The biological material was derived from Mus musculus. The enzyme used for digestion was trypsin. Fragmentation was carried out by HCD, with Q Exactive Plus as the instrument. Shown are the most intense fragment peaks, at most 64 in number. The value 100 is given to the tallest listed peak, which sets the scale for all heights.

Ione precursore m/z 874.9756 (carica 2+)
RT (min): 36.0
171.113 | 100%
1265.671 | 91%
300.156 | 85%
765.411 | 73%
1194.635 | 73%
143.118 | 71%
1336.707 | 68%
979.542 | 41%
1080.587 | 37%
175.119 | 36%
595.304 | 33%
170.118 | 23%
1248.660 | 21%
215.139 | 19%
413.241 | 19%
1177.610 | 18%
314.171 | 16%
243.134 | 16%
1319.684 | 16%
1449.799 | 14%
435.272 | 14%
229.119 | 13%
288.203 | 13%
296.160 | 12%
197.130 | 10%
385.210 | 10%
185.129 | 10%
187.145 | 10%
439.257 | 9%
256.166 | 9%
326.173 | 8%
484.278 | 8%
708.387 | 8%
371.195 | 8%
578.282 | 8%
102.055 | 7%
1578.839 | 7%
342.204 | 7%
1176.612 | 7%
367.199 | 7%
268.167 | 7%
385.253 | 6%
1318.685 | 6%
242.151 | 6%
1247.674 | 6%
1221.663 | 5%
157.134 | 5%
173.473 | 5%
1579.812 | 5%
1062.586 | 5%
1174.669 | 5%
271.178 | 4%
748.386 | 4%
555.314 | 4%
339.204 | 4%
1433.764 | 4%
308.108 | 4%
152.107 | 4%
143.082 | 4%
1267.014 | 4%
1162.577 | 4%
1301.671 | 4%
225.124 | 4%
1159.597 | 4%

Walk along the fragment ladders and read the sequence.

The neutral mass is 1747.937 Da for the 2+ precursor at m/z 874.9756.

y ladder as read from the C-terminus, with water plus a proton (19.018) as the base:
y1 175.119: +156.101 = R
y2 288.203: +113.084 = L/I
y3 435.272: +147.069 = F
y4 595.304: +160.032 = C(+57.02)
y5 708.387: +113.083 = L/I
y6 765.411: +57.024 = G
y 979.542: +214.131 = a gap that fits L/I + T (order open)
y 1080.587: +101.045 = T
y 1194.635: +114.048 = N
y 1265.671: +71.036 = A
y 1336.707: +71.036 = A
y 1449.799: +113.092 = L/I
y 1578.839: +129.040 = E
Subtracting the last y ion from MH+: 170.10 = a gap that fits A + V, or G + L/I (order open)

Reading the b ions from the N-terminus, with a proton (1.007) as the start:
b2 171.113: +170.106 = a gap that fits A + V, or G + L/I (order open)
b3 300.156: +129.043 = E
b4 413.241: +113.085 = L/I
b5 484.278: +71.037 = A
b6 555.314: +71.036 = A

Sequence with mass gaps: <170.106>ELAANT<214.131>GLC[Carbamidomethyl]FLR. Read L as L or I.

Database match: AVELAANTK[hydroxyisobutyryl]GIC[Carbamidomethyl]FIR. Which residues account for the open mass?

AV accounts for the 170.106 gap (calc. 170.106).
K[hydroxyisobutyryl] accounts for the 214.131 gap (calc. 214.132).
Peptide mass: 1747.929 Da (calculated).

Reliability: 90%
Assignments:
102.055	immonium E
143.082	int. AA
143.118	a2
157.134	int. LA-CO
171.113	b2
175.119	y1
185.129	int. LA
215.139	int. EL-CO
225.124	int. EL-H2O
229.119	int. VE
243.134	int. EL
256.166	int. LAA
271.178	y2-NH3
288.203	y2
296.160	int. ELA-H2O
300.156	b3
308.108	int. C[Carbamidomethyl]F
314.171	int. ELA
342.204	int. VEL
385.210	int. ELAA
413.241	b4
435.272	y3
484.278	b5
555.314	b6
578.282	y4-NH3
595.304	y4
708.387	y5
748.386	y6-NH3
765.411	y6
979.542	y7
1062.586	y8-H2O
1080.587	y8
1176.612	y9-H2O
1177.610	y9-NH3
1194.635	y9
1265.671	y10
1318.685	y11-H2O
1319.684	y11-NH3
1336.707	y11
1449.799	y12
1578.839	y13